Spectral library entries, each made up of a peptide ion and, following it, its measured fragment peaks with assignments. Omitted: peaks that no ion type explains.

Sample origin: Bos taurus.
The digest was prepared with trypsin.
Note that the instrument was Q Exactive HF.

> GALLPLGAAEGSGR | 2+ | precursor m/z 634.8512
add_peak(101.07, 7) "a2"
add_peak(102.05, 5) "imm(E)"
add_peak(175.12, 8) "y1"
add_peak(214.16, 5) "a3"
add_peak(242.15, 80) "b3"
add_peak(268.16, 4) "internal-PLG"
add_peak(457.74, 27) "y10^2"
add_peak(576.27, 6) "y6"
add_peak(647.31, 6) "y7"
add_peak(704.33, 23) "y8"
add_peak(817.41, 9) "y9"
add_peak(914.47, 100) "y10"
Posterior probability: 0.99